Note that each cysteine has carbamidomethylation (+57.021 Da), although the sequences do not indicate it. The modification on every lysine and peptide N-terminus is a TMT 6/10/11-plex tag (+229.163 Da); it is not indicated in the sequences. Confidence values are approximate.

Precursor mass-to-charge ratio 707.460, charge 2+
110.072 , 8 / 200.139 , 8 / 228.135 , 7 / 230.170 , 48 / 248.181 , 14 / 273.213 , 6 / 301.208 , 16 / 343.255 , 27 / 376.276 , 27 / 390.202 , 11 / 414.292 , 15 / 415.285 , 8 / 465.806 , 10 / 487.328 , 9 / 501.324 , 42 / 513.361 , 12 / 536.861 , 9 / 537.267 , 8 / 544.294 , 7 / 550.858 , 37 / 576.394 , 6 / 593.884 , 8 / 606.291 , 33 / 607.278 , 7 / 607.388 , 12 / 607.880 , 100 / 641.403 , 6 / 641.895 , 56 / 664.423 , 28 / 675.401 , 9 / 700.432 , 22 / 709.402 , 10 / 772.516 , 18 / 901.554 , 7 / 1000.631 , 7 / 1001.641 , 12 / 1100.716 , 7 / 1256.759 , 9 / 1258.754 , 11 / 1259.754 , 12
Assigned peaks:
y1	376.276
y3	576.394
y5	772.516
y6	901.554
y7	1000.631
b1	301.208
b2	414.292
b3	513.361
a1	273.213
tag ion	230.170
Proposed peptide: AIVEPVTVK
Assignment confidence: very high
Mods: only the fixed ones | Calculated monoisotopic mass: 1412.9008 Da | Intensity explained: 23% | Cleavages seen: 6 of 8 | Measured neutral mass: 1412.905 Da

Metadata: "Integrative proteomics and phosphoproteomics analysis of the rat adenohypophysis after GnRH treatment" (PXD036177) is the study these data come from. Sample origin: Rattus norvegicus. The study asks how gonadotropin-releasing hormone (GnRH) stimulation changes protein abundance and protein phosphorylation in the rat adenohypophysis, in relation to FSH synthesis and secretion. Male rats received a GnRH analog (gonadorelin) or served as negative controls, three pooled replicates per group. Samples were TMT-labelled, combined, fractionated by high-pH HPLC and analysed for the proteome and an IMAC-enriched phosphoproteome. Recorded for this sample: material: adenohypophysis; multiplexed conditions: negative control and GnRH (gonadorelin) treated. The digestion used trypsin. The measurements used Q Exactive HF as the mass spectrometer and HCD for fragmentation.